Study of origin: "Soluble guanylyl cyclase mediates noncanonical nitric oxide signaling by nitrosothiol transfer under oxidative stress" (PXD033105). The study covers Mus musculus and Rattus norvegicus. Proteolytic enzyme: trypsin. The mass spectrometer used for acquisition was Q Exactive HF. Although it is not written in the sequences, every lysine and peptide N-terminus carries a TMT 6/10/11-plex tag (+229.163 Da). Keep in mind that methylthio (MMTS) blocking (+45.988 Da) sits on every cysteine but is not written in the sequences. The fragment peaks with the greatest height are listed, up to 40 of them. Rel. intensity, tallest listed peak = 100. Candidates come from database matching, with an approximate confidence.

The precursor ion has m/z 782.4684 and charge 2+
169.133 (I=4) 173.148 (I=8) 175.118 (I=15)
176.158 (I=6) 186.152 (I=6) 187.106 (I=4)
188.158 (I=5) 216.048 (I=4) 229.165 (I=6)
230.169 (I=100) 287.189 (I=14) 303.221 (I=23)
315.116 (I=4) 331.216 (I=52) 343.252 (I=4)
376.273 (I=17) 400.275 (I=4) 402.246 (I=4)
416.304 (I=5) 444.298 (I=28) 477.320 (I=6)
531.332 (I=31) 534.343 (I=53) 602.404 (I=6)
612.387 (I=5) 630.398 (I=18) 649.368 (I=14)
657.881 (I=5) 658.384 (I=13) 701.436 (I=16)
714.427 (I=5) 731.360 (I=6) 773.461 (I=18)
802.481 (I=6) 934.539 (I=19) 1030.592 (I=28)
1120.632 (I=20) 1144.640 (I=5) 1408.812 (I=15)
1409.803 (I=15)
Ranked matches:
1. TISVATLDGTK, probability 0.99
Formula: C63[13C]8H124N14[15N]2O22 | Calculated monoisotopic mass: 1562.9285 Da | Mass error: -4.0 ppm | Backbone bonds with an ion: 10 of 10 | Source protein: Very low-density lipoprotein receptor (Vldlr, P98166) | Location: 536-546 | Species: Rattus norvegicus | Precursor neutral mass: 1562.922 Da | Order not shown by the fragments: none
Ion assignments: 376.273 y1; 477.320 y2; 534.343 y3; 649.368 y4; 934.539 y7; 1120.632 y9; 331.216 b1; 444.298 b2; 531.332 b3; 630.398 b4; 701.436 b5; 802.481 b6; 1030.592 b8; 612.387 b4-H2O; 303.221 a1; 416.304 a2; 602.404 a4; 773.461 p-H2O 2+; 187.106 int(SV); 230.169 tag ion